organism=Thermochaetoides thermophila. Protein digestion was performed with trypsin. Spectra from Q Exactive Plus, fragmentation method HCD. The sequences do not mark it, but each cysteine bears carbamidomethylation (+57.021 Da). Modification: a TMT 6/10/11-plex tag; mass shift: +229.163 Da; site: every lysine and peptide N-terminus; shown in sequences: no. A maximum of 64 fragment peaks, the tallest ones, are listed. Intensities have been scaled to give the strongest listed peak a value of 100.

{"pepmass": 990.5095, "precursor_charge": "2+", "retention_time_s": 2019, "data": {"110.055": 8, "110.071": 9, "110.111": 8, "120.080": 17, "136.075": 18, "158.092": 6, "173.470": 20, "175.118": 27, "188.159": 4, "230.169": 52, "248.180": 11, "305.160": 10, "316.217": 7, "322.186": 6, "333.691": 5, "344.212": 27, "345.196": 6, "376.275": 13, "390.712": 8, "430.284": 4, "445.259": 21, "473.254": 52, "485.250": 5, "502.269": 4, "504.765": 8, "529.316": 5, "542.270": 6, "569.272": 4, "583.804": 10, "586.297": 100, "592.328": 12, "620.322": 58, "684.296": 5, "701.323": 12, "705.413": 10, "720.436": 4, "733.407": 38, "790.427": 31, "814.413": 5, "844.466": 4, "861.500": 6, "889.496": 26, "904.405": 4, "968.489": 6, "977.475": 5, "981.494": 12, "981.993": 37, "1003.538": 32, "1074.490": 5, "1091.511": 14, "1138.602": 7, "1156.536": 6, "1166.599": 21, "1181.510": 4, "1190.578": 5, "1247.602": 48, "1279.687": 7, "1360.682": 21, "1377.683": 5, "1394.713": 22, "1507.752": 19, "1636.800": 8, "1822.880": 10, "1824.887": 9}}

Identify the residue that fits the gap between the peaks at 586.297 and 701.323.
Difference 115.026, in line with aspartate (D) (residue mass 115.027).

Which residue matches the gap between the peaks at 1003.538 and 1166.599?
They sit 163.061 apart, and that matches tyrosine (Y) (residue mass 163.063).

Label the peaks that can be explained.
- imm. F, 120.080
- imm. Y, 136.075
- y1-NH3, 158.092
- y1, 175.118
- intact tag, 230.169
- y2-NH3, 305.160
- a1, 316.217
- y2, 322.186
- b1, 344.212
- a2, 445.259
- b2, 473.254
- y3, 485.250
- y4-NH3, 569.272
- y4, 586.297
- a3, 592.328
- b3, 620.322
- y5-NH3, 684.296
- y5, 701.323
- a4, 705.413
- b4, 733.407
- b5, 790.427
- y6, 814.413
- a6, 861.500
- b6, 889.496
- y7, 977.475
- precursor-H2O 2+, 981.494
- precursor-NH3 2+, 981.993
- b7, 1003.538
- y8-NH3, 1074.490
- y8, 1091.511
- a8, 1138.602
- b8, 1166.599
- y9, 1190.578
- y10, 1247.602
- b9, 1279.687
- y11, 1360.682
- b10-NH3, 1377.683
- b10, 1394.713
- y12, 1507.752
- y13, 1636.800

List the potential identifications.
1. NEFIGVNYIDTYFR [near certain]

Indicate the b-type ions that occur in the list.
b1, b2, b3, b4, b5, b6, b7, b8, b9 and b10.

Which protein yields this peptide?
Probable quinone oxidoreductase (CTHT_0037650, G0S805, Chaetomium thermophilum), residues 42 to 55.